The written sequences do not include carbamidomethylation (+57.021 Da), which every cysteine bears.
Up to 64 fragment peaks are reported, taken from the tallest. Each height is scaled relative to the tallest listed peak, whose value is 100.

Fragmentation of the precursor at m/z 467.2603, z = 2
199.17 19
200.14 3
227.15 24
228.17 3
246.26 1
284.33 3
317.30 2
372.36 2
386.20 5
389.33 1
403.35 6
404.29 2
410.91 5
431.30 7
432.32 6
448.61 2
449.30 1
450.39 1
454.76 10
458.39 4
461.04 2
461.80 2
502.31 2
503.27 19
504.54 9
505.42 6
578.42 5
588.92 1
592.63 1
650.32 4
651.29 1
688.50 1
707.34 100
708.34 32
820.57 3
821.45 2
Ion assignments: 707.34 [y7], 708.34 [y7 iso1], 227.15 [b2], 199.17 [a2], 503.27 [y5], 431.30 [b4], 403.35 [a4], 410.91 [y8²⁺], 458.39 [precursor-H2O²⁺], 650.32 [y6], 820.57 [y8], 284.33 [b3], 502.31 [b5], 821.45 [y8 iso1], 651.29 [y6 iso1]
What it could be:
1. ILGFADAAR	very strong, 99%
Modifications: none; Elemental formula: C42H68N12O12; Calculated mass: 932.5080 Da; Explained intensity: 78%; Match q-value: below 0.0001; Neutral mass: 932.506 Da

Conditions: The sample was taken from Magallana gigas. Sample details: material: gill mitochondria; extract: phosphoprotein-enriched mitochondrial proteins. Digest: trypsin. MS2 resolution: low (0.5 m/z tolerance).